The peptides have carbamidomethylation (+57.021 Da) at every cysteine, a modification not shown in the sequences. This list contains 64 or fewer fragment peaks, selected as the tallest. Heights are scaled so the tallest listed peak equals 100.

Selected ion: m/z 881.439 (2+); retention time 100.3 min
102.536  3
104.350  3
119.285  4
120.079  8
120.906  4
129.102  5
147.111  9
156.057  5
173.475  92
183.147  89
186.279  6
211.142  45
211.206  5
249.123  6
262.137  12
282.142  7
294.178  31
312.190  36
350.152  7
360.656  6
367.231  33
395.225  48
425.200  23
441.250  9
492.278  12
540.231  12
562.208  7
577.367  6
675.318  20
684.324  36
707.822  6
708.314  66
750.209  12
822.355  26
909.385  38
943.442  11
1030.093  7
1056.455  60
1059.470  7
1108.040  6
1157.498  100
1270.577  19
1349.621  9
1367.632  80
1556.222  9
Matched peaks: 147.111 = y1 +K, 262.137 = y2 +D, 425.200 = y3 +Y, 540.231 = y4 +D, 708.314 = y6 +PA, 822.355 = y7 +N, 909.385 = y8 +S, 1056.455 = y9 +F, 1157.498 = y10 +T, 1270.577 = y11 +L, 1367.632 = y12 +P, 684.324 = y12++, 282.142 = b3 +(-17.03)-QGL, 395.225 = b4 +L, 492.278 = b5 +P, 129.102 = y1-H2O, 1349.621 = y12-H2O, 675.318 = y12-H2O++, 367.231 = a4, 183.147 = internal-LP-CO, 211.142 = internal-LP, 249.123 = internal-TF, 294.178 = internal-PLT-H2O, 312.190 = internal-PLT, 562.208 = internal-PADYD, 120.079 = imm(F)
Top candidate: (-17.03)-QGLLPLTFSNPADYDK
How sure: firm
Runners-up: nothing close
PTMs: cyclisation to pyroglutamate on the N-terminus | Monoisotopic mass: 1760.8621 Da | Cleavages seen: 12 of 15 | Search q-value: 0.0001 | Observed mass: 1760.863 Da

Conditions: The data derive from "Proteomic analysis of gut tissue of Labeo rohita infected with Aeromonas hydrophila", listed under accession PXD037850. Sample: Labeo rohita. The sample: material: intestine tissue; treatment: vehicle (PBS injection); time: 48 hours post infection. Proteins were subjected to digestion with trypsin. These are HCD spectra acquired on Orbitrap Fusion.